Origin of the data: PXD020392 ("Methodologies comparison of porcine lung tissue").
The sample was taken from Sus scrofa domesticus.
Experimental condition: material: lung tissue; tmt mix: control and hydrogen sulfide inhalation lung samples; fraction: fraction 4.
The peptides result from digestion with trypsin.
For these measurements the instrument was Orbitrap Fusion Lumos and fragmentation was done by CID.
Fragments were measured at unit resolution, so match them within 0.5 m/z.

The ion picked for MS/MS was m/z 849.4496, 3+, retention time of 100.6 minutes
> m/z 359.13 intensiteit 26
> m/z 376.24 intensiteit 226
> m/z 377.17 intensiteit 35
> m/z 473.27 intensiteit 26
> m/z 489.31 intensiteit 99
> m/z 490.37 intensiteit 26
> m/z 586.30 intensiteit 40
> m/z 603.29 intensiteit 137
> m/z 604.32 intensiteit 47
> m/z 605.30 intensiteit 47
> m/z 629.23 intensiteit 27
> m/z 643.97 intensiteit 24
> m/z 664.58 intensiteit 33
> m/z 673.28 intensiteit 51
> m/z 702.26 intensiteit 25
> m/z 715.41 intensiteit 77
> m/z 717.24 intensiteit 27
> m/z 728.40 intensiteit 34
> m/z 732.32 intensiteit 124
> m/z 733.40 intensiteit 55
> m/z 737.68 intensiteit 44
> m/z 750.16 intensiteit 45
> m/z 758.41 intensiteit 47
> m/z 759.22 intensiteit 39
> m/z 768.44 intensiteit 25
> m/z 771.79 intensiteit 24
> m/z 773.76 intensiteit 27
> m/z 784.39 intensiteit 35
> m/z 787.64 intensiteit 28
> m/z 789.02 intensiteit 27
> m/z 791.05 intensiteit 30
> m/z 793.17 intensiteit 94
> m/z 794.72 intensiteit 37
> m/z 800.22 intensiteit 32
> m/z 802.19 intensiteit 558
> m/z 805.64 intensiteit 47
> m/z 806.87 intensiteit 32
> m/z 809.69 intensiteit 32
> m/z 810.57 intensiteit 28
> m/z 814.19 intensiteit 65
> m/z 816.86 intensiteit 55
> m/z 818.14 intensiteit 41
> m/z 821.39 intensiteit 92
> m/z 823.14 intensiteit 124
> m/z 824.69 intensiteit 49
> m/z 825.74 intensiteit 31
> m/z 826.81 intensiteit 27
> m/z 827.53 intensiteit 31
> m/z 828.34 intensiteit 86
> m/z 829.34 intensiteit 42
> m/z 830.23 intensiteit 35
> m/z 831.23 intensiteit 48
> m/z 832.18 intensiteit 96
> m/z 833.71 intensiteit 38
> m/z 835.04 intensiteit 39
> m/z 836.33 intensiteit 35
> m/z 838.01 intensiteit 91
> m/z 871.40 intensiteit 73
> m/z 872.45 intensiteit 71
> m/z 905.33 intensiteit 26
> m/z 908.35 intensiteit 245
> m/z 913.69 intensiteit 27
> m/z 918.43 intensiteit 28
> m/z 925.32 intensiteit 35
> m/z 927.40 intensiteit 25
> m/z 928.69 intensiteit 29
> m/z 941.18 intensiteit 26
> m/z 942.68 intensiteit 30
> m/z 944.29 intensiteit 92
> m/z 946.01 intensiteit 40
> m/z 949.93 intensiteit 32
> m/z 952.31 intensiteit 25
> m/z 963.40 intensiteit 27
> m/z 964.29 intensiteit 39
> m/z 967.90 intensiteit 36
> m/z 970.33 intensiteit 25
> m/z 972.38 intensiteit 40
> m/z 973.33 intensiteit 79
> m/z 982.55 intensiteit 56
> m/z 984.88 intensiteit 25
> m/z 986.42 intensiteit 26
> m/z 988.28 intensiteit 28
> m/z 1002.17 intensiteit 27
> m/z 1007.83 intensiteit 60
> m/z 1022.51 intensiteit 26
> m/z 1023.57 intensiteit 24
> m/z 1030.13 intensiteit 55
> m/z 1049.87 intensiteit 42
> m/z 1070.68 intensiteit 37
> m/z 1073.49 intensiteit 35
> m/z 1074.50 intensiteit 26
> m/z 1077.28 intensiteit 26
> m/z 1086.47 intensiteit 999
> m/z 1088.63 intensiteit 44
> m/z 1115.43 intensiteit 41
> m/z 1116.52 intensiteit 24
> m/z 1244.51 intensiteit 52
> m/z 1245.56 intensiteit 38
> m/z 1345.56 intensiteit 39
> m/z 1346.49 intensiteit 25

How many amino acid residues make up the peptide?
Length: 17 residues.

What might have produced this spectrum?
{"[TMT6plex]-WDLNIDEETQEVLENLK[TMT6plex]": 0.99}

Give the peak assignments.
1086.47 [b16++], 802.19 [b11++], 908.35 [b13++], 376.24 [y1+], 603.29 [y3+], 732.32 [y4+], 489.31 [y2+], 793.17 [b11-H2O++ or b11-NH3++], 828.34 [y5-NH3+], 871.40 [b5+], 733.40 [y4+ 13C], 1244.51 [b8+], 758.41 [b4+], 604.32 [y3+ 13C], 1115.43 [b7+], 1345.56 [b9+], 1245.56 [b8+ 13C], 377.17 [y1+ 13C], 1073.49 [y7+], 490.37 [y2+ 13C], 986.42 [b6+], 1074.50 [y7+ 13C], 1346.49 [b9+ 13C], 1116.52 [b7+ 13C]

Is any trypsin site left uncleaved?
Missed cleavages: none.

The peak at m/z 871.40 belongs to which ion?
Ion: b5+. m/z: 871.40. Corresponds to the first 5 residues (WDLNI), charge 1+.